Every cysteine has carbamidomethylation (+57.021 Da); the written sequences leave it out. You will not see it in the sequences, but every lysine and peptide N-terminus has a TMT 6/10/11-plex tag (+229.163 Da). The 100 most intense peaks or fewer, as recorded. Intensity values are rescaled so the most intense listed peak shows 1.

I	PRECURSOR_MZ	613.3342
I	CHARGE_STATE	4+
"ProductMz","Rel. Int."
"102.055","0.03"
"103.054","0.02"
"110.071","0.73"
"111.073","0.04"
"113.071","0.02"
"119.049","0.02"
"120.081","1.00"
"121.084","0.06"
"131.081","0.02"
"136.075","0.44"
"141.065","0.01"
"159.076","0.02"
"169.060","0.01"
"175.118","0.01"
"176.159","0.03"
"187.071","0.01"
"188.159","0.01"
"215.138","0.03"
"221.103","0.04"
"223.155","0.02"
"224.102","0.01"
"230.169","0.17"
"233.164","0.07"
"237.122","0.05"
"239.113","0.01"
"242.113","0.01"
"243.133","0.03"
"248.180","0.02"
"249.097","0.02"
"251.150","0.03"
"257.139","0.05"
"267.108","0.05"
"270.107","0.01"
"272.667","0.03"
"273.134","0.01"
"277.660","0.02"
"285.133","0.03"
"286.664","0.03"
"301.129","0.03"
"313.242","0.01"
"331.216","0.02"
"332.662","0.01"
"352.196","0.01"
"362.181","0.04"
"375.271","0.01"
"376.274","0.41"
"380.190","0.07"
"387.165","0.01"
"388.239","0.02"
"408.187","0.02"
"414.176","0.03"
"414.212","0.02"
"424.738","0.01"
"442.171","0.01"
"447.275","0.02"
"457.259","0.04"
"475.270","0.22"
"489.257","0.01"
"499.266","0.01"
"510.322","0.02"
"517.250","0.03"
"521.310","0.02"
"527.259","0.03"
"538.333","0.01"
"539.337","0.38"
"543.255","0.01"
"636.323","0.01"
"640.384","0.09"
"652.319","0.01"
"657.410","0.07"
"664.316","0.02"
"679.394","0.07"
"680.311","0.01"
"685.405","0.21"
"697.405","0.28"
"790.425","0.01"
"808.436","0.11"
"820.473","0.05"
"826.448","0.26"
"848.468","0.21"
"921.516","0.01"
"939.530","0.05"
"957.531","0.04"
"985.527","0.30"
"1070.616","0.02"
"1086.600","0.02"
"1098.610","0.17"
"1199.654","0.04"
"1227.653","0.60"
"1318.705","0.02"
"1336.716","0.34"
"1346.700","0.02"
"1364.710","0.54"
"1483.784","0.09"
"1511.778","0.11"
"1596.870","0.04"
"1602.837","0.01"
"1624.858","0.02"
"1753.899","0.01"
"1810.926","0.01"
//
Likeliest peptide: TGSPLYHLEHFIEGTYK (confidence 99%)
Chemical formula: C109[13C]8H174N24[15N]2O31
Theoretical neutral mass: 2449.3047 Da
Mass error: +1.2 ppm
Bond coverage: 15 of 16
Species: Nematostella vectensis
Measured neutral mass: 2449.308 Da
Order taken from the database: P4-L5
Peak identities: imm E at 102.055, imm H at 110.071, imm H isotope at 111.073, imm F at 120.081, imm F isotope at 121.084, internal-GT-CO at 131.081, imm Y at 136.075, internal-GT-H2O at 141.065, internal-GT at 159.076, internal-EG-H2O at 169.060, internal-EG at 187.071, internal-LE-CO at 215.138, internal-HL-CO at 223.155, internal-GSP-H2O at 224.102, cleaved tag at 230.169, internal-EH-CO at 239.113, internal-GSP at 242.113, internal-LE at 243.133, internal-EH-H2O at 249.097, internal-HL at 251.150, internal-HF-CO at 257.139, internal-EH at 267.108, internal-YH-CO at 273.134, internal-HF at 285.133, internal-YH at 301.129, b1+ at 331.216, internal-HLE-H2O at 362.181, y1+ at 376.274, internal-HLE at 380.190, b2+ at 388.239, internal-EHF at 414.176, internal-LYH at 414.212, a3+ at 447.275, b3-H2O+ at 457.259, b3+ at 475.270, internal-HLEH at 517.250, internal-LEHF at 527.259, y2+ at 539.337, internal-YHLE at 543.255, y3+ at 640.384, a5+ at 657.410, y4-H2O+ at 679.394, b5+ at 685.405, y4+ at 697.405, y5-H2O+ at 808.436, a6+ at 820.473, y5+ at 826.448, b6+ at 848.468, y6-H2O+ at 921.516, y6+ at 939.530, a7+ at 957.531, b7+ at 985.527, a8+ at 1070.616, y7+ at 1086.600, b8+ at 1098.610, a9+ at 1199.654, b9+ at 1227.653, a10+ at 1336.716, b10-H2O+ at 1346.700, b10+ at 1364.710, a11+ at 1483.784, b11+ at 1511.778, a12+ at 1596.870, y11+ at 1602.837, b12+ at 1624.858, b13+ at 1753.899, b14+ at 1810.926

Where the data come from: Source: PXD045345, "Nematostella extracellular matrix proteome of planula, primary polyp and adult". Sample origin: Nematostella vectensis. Sample conditions: material: decellularized mesoglea (extracellular matrix). Enzymatic digestion was performed using trypsin. The data come from Q Exactive.